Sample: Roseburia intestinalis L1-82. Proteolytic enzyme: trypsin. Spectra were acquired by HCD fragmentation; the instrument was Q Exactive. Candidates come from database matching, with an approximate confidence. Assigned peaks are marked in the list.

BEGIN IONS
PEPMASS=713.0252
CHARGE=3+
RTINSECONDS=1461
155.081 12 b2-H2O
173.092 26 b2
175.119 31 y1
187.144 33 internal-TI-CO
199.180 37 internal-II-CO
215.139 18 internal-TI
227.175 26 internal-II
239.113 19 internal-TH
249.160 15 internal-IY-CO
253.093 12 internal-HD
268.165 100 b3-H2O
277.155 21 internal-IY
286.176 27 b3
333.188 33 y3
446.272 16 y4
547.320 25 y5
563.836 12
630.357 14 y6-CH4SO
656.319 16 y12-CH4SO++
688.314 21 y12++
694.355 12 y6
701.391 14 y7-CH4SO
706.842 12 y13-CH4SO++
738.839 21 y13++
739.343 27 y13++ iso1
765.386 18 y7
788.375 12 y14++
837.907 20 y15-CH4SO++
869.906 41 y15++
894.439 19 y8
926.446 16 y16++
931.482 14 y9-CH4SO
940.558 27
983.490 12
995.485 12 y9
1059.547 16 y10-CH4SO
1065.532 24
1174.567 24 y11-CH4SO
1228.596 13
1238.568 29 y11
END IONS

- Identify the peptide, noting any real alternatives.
    ATIIYVTHDQTEAM[Oxidation]TLGTR: 99%

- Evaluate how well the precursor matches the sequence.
  Calculated m/z 713.0246 implies an error of +0.8 ppm.

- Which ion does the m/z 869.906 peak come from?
  Identity of m/z 869.906: y15++ - the last 15 residues (YVTHDQTEAMTLGTR), charge 2+.

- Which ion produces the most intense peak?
  m/z 268.165 = b3-H2O; the first 3 residues (ATI), charge 1+ after loss of water.